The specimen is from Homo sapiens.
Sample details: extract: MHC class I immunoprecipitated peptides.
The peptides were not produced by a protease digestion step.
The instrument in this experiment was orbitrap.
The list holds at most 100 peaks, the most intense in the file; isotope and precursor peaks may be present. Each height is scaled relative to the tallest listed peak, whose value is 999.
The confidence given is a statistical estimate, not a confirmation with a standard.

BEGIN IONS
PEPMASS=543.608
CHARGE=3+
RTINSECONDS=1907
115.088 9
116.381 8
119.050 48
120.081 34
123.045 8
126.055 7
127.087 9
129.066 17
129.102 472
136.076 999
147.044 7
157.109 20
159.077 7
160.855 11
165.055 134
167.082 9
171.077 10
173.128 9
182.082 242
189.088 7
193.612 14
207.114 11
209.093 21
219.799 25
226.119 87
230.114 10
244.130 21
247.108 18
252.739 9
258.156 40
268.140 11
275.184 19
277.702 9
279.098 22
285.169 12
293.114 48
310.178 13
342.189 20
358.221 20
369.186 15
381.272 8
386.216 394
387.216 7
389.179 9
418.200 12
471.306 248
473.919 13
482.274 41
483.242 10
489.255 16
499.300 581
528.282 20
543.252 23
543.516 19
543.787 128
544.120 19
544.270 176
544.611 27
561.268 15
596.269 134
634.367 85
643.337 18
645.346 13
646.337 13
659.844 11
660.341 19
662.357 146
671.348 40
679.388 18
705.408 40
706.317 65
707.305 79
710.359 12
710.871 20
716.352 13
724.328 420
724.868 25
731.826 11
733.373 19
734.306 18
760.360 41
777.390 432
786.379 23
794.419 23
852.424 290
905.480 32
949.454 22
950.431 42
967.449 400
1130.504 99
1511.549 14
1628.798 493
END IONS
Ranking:
1. RTQLYDKQREEY | 99%
PTMs: none
Monoisotopic mass: 1627.7954 Da
Intensity explained: 75%
Backbone bonds with an ion: 9 of 11
Observed mass: 1627.802 Da
Order taken from the database: R1-T2, R9-E10
Matched peaks:
y1	182.08
y4	596.27
y5	724.33
y6	852.42
y7	967.45
y8	1130.50
b2	258.16
b3	386.22
b3²⁺	193.61
b4	499.30
b5	662.36
b6	777.39
b7	905.48
b10²⁺	659.84
y2-H2O	293.11
y5-H2O	706.32
y5-NH3	707.31
y6-NH3²⁺	418.20
y7-NH3	950.43
b3-NH3	369.19
b4-NH3	482.27
b6-NH3	760.36
a3	358.22
a4	471.31
a5	634.37
precursor	1628.80
internal TQ	230.11
internal DK	244.13
internal YD	279.10
internal QR	285.17
internal QREE	543.25
imm. Y	136.08
b3+i	387.22